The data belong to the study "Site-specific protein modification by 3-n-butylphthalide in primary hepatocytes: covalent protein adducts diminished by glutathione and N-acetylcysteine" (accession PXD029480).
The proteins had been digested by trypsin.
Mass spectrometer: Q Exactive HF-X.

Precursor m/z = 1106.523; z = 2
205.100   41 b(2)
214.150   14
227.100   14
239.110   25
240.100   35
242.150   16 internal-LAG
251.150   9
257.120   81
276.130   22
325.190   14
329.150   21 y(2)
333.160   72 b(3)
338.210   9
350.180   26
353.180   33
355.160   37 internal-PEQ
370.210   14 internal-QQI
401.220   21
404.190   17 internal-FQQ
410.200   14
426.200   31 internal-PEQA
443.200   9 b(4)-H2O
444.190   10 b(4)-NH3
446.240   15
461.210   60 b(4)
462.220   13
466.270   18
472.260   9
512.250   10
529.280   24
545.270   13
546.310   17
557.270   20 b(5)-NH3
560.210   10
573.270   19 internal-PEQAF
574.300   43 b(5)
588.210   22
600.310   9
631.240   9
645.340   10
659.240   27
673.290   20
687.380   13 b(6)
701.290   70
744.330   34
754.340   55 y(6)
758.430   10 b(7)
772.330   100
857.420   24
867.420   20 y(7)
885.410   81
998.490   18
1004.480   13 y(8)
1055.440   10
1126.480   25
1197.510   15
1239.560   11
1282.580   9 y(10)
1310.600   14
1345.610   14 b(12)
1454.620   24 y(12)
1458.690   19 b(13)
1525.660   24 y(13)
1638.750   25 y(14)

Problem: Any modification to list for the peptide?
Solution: Negative.

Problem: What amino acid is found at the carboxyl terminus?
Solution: Tyrosine, i.e. Y.

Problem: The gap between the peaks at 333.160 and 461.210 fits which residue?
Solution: Gap: 128.050 | Match: glutamine (Q) | Residue mass: 128.059

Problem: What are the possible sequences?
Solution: GFQQILAGDYDHLPEQAFY
Posterior probability: 0.99

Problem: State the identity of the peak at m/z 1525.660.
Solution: The peak at m/z 1525.660 is the ion y(13), which here means the last 13 residues (AGDYDHLPEQAFY), charge 1+.

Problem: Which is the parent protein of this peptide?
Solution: ATP synthase F(1) complex catalytic subunit beta, mitochondrial (Atp5f1b, P10719), residues 490 to 508 (shared; other genes: 1).

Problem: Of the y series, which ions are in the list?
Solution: y2, y6, y7, y8, y10, y12, y13 and y14.